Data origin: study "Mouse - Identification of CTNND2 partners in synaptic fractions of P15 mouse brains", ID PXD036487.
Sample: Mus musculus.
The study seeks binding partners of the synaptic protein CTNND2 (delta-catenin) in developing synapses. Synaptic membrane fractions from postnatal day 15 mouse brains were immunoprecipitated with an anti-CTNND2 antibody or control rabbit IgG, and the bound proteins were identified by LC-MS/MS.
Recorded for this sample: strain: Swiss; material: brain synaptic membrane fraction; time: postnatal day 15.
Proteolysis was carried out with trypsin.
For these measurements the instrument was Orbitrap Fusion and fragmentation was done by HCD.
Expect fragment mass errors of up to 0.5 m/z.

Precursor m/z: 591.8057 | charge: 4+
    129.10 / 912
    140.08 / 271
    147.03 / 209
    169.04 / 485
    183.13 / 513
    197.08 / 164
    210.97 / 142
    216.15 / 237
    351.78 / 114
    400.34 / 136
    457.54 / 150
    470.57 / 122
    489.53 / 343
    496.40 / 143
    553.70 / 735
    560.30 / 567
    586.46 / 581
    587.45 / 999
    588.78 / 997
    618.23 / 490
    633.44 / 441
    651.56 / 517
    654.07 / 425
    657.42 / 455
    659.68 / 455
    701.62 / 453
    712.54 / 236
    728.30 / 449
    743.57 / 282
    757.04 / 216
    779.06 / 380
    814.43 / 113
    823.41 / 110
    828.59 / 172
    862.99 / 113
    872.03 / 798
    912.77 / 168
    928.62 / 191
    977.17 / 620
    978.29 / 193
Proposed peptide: SKPVPISVASYSHGSSQDHPRK - secure, 99%
Modified residues: none; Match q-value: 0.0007; Protein match: Rho GTPase-activating protein 20 (Arhgap20, Q6IFT4); Residues whose order the peaks leave open: S1-K2, P3-V4, S10-Y11, S12-H19, P20-R21
What each peak is: 147.03 (y1), 400.34 (y3), 618.23 (y11^2), 743.57 (y13^2), 779.06 (y14^2), 828.59 (y15^2), 872.03 (y16^2), 928.62 (y17^2), 977.17 (y18^2), 216.15 (b2), 129.10 (y1-H2O), 862.99 (y16-H2O^2), 587.45 (precursor-H2O^4)